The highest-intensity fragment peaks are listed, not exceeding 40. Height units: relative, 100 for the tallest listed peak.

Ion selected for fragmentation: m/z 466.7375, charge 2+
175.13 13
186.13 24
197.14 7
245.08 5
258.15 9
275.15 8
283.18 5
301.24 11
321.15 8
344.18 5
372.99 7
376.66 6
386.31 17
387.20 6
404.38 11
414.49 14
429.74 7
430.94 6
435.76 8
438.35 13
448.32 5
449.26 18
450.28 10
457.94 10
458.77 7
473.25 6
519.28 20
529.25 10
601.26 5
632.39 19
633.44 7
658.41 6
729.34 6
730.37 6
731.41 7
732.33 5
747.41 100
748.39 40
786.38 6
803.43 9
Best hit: GKDLDEQK - very strong
PTMs: none
Formula: C38H65N11O16
Error: -0.7 ppm
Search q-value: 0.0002
Precursor neutral mass: 931.460 Da
Assignments:
b2	186.13
y2-NH3	258.15
y2	275.15
b3-H2O	283.18
b3	301.24
a4 or y3-H2O	386.31
y3	404.38
y7 2+	438.35
precursor-H2O 2+	457.94
y4	519.28
b5	529.25
y5	632.39
y5 M+1	633.44
b6	658.41
y6-H2O	729.34
y6	747.41
y6 M+1	748.39
b7	786.38

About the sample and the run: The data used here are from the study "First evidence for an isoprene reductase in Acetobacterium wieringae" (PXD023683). Sample details: organism: enrichment culture (Acetobacterium wieringae and Comamonas sp.); material: cells; medium: H2/bicarbonate minimal medium; treatment: no isoprene; time: 10 days. Proteins were proteolysed with trypsin. The mass spectrometer used was Orbitrap Fusion Lumos, with HCD as the fragmentation method. The fragment scans are low resolution (about ±0.5 m/z).